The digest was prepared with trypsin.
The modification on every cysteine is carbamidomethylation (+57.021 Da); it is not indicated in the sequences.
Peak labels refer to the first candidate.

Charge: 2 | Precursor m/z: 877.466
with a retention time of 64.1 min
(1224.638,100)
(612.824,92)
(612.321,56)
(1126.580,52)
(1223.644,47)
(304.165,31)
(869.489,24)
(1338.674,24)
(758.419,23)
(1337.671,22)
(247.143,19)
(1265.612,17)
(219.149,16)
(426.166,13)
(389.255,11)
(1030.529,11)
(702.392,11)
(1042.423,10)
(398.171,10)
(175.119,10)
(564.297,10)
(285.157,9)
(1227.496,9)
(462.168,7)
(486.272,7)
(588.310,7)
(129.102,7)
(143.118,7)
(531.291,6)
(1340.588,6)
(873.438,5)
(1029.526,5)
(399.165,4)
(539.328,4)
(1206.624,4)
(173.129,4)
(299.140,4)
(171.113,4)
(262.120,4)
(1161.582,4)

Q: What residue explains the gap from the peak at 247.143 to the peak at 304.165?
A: Observed difference: 57.022. Matching residue: glycine (G). Residue mass: 57.021.

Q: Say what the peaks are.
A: y1 +R at 175.119, y6 at 588.310, y8 +AV at 758.419, y9 +D at 873.438, y11 +GV at 1029.526, y12 +P at 1126.580, y13²⁺ +P at 612.321, y14 +N at 1337.671, b2 +FV at 247.143, b3 +G at 304.165, b5 +IN at 531.291, b13 at 1223.644, b13-NH3 at 1206.624, a2 at 219.149, int(GI-CO) at 143.118, int(GI) at 171.113, int(GIN) at 285.157, y14 iso1 at 1338.674

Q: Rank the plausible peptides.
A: FVGINPPGVDAVGGVAER
Estimated probability: 99%

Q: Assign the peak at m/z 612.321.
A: Ion: y13²⁺. m/z: 612.321. Corresponds to the last 13 residues (PPGVDAVGGVAER), charge 2+.

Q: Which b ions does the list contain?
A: b2, b3, b5 and b13.